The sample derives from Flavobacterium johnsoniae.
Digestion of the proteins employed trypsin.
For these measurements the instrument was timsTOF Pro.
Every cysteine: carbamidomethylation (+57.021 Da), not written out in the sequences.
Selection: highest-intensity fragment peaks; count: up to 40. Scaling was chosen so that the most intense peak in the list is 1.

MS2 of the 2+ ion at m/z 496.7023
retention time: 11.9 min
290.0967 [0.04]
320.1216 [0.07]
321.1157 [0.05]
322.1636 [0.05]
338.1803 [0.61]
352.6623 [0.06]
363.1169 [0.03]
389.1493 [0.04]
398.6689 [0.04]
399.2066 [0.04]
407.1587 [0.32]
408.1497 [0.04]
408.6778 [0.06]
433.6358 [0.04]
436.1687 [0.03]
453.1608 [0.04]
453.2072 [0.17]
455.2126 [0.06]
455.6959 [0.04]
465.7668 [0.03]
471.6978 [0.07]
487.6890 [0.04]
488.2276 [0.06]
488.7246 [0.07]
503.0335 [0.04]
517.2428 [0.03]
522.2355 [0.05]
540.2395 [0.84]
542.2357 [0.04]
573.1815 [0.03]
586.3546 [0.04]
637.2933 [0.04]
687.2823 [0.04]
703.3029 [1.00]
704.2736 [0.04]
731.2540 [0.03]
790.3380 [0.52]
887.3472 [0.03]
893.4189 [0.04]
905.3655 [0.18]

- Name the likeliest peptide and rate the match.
  SN(deam)SYSDYR
Probability correct: 99%

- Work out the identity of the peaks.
  y5: 703.30
y4: 540.24
y2: 338.18
y6: 790.34
y7: 905.37
y3: 453.21
y4-H2O: 522.24
b3: 290.10
b4: 453.16
p-H2O 2+: 487.69
y7-H2O: 887.35

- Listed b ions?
  b3 and b4.

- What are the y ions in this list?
  y2, y3, y4, y5, y6 and y7.

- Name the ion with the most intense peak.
  Identity of m/z 703.3029: y5 - the last 5 residues (YSDYR), charge 1+.